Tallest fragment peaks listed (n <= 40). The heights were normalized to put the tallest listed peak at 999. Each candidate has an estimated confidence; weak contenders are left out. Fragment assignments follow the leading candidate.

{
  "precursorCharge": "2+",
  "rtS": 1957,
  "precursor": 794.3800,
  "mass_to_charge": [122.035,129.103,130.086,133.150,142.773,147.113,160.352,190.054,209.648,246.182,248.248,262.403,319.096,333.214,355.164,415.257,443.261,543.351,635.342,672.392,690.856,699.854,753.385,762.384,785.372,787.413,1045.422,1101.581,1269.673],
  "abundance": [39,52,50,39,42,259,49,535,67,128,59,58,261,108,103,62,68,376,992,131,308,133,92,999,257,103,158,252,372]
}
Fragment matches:
- 147.113: y1 +K
- 246.182: y2 +V
- 333.214: y3 +S
- 543.351: y5 +PL
- 672.392: y6 +E
- 787.413: y7 +D
- 1101.581: y10 +GEK
- 1269.673: y12 +PA
- 635.342: y12^2
- 699.854: y13^2 +E
- 190.054: b1 +[Acetyl]-M[Oxidation]
- 319.096: b2 +E
- 1045.422: b9
- 129.103: y1-H2O
- 130.086: y1-NH3
- 690.856: y13-H2O^2
- 762.384: p-CH4SO^2
- 785.372: p-H2O^2
- 355.164: internal EPAG
Putative IDs:
1. [Acetyl]-M[Oxidation]EPAGEKDEPLSVK (secure, 99%)
Modifications: acetylation on the N-terminus and oxidation on M1
Formula: C67H110N16O26S
Calculated monoisotopic mass: 1586.7498 Da
Bond coverage: 9 of 13
Source protein: Phospholipase B1, membrane-associated (PLB1, Q6P1J6)
Position in protein: 313-326
Species: Homo sapiens
Neutral mass: 1586.745 Da
Order not fixed by the main ion series: P3-A4, G5-K7, P10-L11

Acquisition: Sampled organism(s): Homo sapiens. The data were collected using HCD fragmentation.